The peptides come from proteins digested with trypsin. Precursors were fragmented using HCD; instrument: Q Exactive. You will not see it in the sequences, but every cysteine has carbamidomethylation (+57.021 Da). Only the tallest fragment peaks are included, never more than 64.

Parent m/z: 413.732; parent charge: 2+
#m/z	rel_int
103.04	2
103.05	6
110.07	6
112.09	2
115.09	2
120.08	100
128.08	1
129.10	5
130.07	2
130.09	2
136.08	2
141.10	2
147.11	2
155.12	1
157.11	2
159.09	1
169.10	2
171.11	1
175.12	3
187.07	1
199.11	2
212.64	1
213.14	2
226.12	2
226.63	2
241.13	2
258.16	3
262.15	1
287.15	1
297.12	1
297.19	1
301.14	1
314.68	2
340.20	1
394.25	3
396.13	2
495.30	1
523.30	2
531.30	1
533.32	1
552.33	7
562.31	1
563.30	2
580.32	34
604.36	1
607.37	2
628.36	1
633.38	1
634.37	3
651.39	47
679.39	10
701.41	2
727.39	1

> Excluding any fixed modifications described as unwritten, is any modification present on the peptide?
No.

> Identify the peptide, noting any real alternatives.
  VFGKYGR (0.95)

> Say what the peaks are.
imm. R-NH3 at 112.09; imm. F at 120.08; imm. Y at 136.08; y1-H2O at 157.11; y1 at 175.12; y4^2 at 262.15; y4 at 523.30; y5-NH3 at 563.30; y5 at 580.32; y6 at 727.39

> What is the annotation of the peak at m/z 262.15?
At m/z 262.15 the ion is y4^2, which denotes the last 4 residues (KYGR), charge 2+.

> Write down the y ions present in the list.
y1, y4, y5 and y6.